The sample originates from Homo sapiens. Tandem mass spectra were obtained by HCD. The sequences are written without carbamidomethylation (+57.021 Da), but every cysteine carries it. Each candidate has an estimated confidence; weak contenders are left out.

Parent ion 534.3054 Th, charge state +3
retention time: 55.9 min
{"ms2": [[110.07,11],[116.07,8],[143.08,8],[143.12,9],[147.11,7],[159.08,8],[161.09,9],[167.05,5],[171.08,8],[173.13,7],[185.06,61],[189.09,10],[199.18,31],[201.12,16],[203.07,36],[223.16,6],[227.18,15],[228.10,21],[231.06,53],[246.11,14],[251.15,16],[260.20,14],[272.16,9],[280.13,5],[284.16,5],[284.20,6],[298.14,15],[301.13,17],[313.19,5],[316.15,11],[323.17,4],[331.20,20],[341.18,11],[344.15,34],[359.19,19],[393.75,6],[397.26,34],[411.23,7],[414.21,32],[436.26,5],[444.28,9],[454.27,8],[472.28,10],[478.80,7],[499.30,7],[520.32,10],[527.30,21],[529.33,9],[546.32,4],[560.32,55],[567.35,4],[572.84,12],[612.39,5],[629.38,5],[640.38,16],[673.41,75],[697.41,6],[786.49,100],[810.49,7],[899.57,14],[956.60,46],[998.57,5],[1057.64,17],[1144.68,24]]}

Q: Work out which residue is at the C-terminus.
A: Residue: lysine (K).

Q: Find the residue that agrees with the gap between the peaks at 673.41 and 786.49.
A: Peak-to-peak difference 113.08; matches leucine or isoleucine (L/I), residue mass 113.08.

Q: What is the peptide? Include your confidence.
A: DDLLSTGIILYHLK
Match confidence: 0.99

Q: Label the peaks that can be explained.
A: 786.49 y6, 673.41 y5, 560.32 y4, 231.06 b2, 956.60 y8, 203.07 a2, 344.15 b3, 397.26 y3, 414.21 LYH internal, 199.18 LL-CO internal, 1144.68 y10, 228.10 STG-H2O internal, 527.30 ILYH internal, 359.19 LSTG internal, 301.13 YH internal, 1057.64 y9, 251.15 HL internal, 201.12 LS internal, 227.18 LL internal, 260.20 y2, 246.11 STG internal, 899.57 y7, 572.84 y10^2+, 316.15 a3, 110.07 imm(H), 520.32 y9-H2O^2+, 189.09 ST internal, 161.09 ST-CO internal, 272.16 TGI internal, 529.33 y9^2+, 171.08 ST-H2O internal, 159.08 TG internal, 147.11 y1, 173.13 LS-CO internal, 478.80 y8^2+, 393.75 y6^2+, 223.16 HL-CO internal, 284.20 GII internal, 629.38 y11^2+

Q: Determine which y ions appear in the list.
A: y1, y2, y3, y4, y5, y6, y7, y8, y9, y10 and y11.

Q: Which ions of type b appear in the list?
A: b2 and b3.

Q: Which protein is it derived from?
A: Kinesin-like protein KIF16B (KIF16B, Q96L93), residues 461 to 474.